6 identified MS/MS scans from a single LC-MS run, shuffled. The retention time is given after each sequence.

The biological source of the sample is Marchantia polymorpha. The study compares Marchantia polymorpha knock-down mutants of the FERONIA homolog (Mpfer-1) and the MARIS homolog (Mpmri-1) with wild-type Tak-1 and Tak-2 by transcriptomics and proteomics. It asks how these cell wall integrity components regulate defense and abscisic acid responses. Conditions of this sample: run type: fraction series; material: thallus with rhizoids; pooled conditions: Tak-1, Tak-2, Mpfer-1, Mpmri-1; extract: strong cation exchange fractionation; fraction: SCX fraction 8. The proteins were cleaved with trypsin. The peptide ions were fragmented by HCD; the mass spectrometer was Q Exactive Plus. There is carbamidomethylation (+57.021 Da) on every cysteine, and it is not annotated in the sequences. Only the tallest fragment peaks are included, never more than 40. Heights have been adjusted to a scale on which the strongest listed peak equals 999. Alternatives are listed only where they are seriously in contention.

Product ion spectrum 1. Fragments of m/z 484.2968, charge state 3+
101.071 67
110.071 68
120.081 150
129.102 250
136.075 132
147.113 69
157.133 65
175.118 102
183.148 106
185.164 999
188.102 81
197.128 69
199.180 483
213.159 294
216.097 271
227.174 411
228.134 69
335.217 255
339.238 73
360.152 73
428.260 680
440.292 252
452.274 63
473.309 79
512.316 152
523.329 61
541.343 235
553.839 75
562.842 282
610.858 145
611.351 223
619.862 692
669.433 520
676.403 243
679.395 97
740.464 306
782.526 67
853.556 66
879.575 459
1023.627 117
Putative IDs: {"VLNTGSPIKIPVGR": "high"}
Fragment ions: 175.118 (y1+), 185.164 (a2+), 188.102 (int NT-CO), 197.128 (int PV), 213.159 (b2+), 216.097 (int NT), 228.134 (int LN), 339.238 (int PIK), 360.152 (int NTGS), 428.260 (y4+), 440.292 (y8++), 512.316 (b10++), 541.343 (y5+), 553.839 (y11-H2O++), 562.842 (y11++), 610.858 (y12-H2O++), 611.351 (y12-NH3++), 619.862 (y12++), 669.433 (y6+), 676.403 (y13++), 782.526 (y7+), 879.575 (y8+), 1023.627 (b10+)
Elution time: 68.4 minutes

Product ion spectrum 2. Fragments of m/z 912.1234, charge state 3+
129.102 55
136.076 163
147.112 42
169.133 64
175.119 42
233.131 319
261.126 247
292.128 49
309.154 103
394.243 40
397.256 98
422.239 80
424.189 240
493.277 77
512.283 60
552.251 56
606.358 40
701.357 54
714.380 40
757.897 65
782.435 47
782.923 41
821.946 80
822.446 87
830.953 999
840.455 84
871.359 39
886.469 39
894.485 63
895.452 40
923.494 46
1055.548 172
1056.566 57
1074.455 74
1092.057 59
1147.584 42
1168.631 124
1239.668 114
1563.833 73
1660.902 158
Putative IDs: {"M[+15.9949]LYQSSYGQPPNLALSQSQIDHLK": "high"}
Fragment ions: 129.102 (y1-H2O+), 136.076 (imm(Y)), 147.112 (y1+), 233.131 (a2+), 261.126 (b2+), 292.128 (int YQ), 309.154 (int PPN), 397.256 (y3+), 422.239 (int PPNL), 424.189 (b3+), 493.277 (int PPNLA), 512.283 (y4+), 552.251 (b4+), 606.358 (int PPNLAL), 782.435 (y14++), 821.946 (y15-H2O++), 822.446 (y7-H2O+), 830.953 (y15++), 840.455 (y7+), 871.359 (b7-H2O+), 886.469 (y16-NH3++), 923.494 (y17++), 1055.548 (y9+), 1074.455 (b9+), 1092.057 (y20++), 1147.584 (y21-NH3++), 1168.631 (y10+), 1239.668 (y11+), 1660.902 (y15+)
Elution time: 78.6 minutes

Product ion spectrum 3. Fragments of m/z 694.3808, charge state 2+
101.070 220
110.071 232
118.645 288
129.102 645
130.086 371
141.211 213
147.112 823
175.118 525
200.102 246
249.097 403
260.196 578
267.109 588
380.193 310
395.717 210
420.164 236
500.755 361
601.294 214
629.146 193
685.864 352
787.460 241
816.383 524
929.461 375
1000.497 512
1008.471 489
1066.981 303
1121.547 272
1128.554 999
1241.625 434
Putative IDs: {"LRESDSQLAQLK": "high"}
Fragment ions: 101.070 (imm(Q)), 129.102 (y1-H2O+), 130.086 (y1-NH3+), 147.112 (y1+), 200.102 (int AQ), 260.196 (y2+), 500.755 (b9++), 601.294 (b5+), 685.864 (precursor-NH3++), 787.460 (y7+), 816.383 (b7+), 929.461 (b8+), 1000.497 (b9+), 1128.554 (b10+), 1241.625 (b11+)
Elution time: 41.4 minutes

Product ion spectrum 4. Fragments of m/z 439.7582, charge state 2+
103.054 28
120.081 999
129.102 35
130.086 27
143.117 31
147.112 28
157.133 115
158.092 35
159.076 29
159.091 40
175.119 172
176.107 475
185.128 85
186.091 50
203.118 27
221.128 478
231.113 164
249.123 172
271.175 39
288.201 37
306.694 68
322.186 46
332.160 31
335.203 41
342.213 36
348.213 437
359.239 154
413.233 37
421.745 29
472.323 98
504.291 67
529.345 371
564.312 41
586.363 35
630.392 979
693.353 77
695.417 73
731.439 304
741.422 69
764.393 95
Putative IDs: {"FTTGLALR": "high"}
Fragment ions: 120.081 (imm(F)), 157.133 (int LA-CO), 158.092 (y1-NH3+), 159.076 (int TG), 175.119 (y1+), 185.128 (int LA), 221.128 (a2+), 231.113 (b2-H2O+), 249.123 (b2+), 271.175 (y2-NH3+), 288.201 (y2+), 306.694 (y6-H2O++), 332.160 (b3-H2O+), 342.213 (y3-NH3+), 359.239 (y3+), 472.323 (y4+), 529.345 (y5+), 630.392 (y6+), 731.439 (y7+)
Elution time: 59.3 minutes

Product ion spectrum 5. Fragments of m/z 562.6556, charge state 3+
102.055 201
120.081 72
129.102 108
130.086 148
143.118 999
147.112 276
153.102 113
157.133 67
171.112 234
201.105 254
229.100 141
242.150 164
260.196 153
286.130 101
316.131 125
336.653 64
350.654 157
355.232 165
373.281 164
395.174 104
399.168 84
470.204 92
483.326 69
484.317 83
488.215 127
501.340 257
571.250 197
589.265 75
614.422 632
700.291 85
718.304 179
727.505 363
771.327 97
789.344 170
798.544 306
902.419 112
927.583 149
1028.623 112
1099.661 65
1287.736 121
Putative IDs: {"GIPMSTATEALIQLIK": "high"}
Fragment ions: 102.055 (imm(E)), 129.102 (y1-H2O+), 130.086 (y1-NH3+), 143.118 (a2+), 147.112 (y1+), 153.102 (b2-H2O+), 171.112 (b2+), 201.105 (int PM-CO), 229.100 (int PM), 242.150 (int IQ), 260.196 (y2+), 316.131 (int PMS), 355.232 (int LIQ), 373.281 (y3+), 483.326 (y4-H2O+), 484.317 (y4-NH3+), 488.215 (int PMSTA), 501.340 (y4+), 589.265 (int PMSTAT), 614.422 (y5+), 727.505 (y6+), 798.544 (y7+), 927.583 (y8+), 1028.623 (y9+), 1099.661 (y10+), 1287.736 (y12+)
Elution time: 97.6 minutes

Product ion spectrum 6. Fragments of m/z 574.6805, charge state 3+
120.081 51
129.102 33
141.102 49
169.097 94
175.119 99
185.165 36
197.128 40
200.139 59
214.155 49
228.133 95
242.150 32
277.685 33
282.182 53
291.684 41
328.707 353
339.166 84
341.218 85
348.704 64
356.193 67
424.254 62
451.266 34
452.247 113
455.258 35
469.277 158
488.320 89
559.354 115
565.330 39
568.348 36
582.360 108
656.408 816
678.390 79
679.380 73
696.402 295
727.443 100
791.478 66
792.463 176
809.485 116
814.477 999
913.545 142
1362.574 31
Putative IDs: {"QINIINLVSAPASILR": "high"}
Fragment ions: 141.102 (int AP-CO), 169.097 (int AP), 175.119 (y1+), 200.139 (int IN-CO), 214.155 (a2+), 228.133 (int IN), 242.150 (b2+), 328.707 (y6++), 339.166 (b3-NH3+), 341.218 (int INI), 356.193 (b3+), 451.266 (b4-H2O+), 452.247 (b4-NH3+), 455.258 (int NIIN), 469.277 (b4+), 488.320 (y4+), 559.354 (y5+), 565.330 (b5-NH3+), 582.360 (b5+), 656.408 (y6+), 678.390 (b6-H2O+), 679.380 (b6-NH3+), 696.402 (b6+), 727.443 (y7+), 791.478 (b7-H2O+), 792.463 (b7-NH3+), 809.485 (b7+), 814.477 (y8+), 913.545 (y9+)
Elution time: 97.4 minutes